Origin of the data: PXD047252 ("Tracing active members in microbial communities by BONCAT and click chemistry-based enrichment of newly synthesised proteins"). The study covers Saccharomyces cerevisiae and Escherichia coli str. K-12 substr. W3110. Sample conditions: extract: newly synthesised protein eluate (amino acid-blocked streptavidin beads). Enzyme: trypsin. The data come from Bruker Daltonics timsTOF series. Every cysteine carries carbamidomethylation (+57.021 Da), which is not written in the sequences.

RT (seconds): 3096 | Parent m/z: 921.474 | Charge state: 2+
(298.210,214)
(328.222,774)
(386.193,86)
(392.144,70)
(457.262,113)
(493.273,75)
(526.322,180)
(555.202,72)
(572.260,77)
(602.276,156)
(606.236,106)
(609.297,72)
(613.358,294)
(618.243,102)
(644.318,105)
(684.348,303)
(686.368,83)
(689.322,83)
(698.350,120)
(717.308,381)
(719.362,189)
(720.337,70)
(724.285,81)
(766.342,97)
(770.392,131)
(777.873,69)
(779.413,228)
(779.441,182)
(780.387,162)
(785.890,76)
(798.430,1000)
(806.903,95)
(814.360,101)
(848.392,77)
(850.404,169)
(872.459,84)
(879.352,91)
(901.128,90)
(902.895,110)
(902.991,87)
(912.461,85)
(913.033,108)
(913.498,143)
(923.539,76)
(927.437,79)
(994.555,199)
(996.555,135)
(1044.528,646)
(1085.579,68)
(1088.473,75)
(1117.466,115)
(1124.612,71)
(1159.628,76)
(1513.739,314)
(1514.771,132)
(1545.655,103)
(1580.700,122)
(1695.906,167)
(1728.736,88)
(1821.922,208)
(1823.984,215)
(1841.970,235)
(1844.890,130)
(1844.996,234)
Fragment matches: 328.22 y3 +PLV, 457.26 y4 +E, 719.36 y6 +FD, 848.39 y7 +E, 1044.53 y9 +PV, 298.21 b3 +AIL, 526.32 b5 +VE, 613.36 b6 +S, 798.43 b8 +GQ, 994.56 b10 +PV, 912.46 parent-H2O^2, 392.14 int EFD, 717.31 int PVEFDE
Proposed peptides:
1) AILVESGQPVEFDEPLV - 99%
Mods: none
Theoretical neutral mass: 1840.9458 Da
Intensity explained: 40%
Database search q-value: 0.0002
From protein: Biotin carboxyl carrier protein of acetyl-CoA carboxylase (accB, P0ABE0)
Taxon: Escherichia coli
Measured neutral mass: 1840.933 Da
Specificity: one end was not made by the enzyme